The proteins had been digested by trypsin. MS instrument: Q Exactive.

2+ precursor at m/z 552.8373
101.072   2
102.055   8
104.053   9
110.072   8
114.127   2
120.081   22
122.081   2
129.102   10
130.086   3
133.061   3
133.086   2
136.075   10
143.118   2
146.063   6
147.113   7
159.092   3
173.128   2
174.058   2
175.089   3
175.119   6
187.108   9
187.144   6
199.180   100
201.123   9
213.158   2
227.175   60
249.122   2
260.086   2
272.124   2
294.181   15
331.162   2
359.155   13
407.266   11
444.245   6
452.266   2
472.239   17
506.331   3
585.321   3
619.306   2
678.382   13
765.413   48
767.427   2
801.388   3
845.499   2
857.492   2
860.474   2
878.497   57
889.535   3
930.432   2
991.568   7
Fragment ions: 147.113 -> y1 | 294.181 -> y2 | 407.266 -> y3 | 506.331 -> y4 | 678.382 -> y6 | 765.413 -> y7 | 878.497 -> y8 | 227.175 -> b2 | 129.102 -> y1-H2O | 130.086 -> y1-NH3 | 199.180 -> a2 | 173.128 -> IS-CO internal | 201.123 -> IS internal | 213.158 -> VI internal | 260.086 -> SGD internal | 272.124 -> GDV internal | 359.155 -> SGDV internal | 120.081 -> imm F
ID: LLISGDVIFK, very high, 99%
Mods: none | Elemental formula: C53H89N11O14 | Theoretical neutral mass: 1103.6590 Da | Precursor mass error: +0.9 ppm | Explained intensity: 73% | Bonds covered: 7 of 9 | Observed mass: 1103.660 Da | Order taken from the database: G5-D6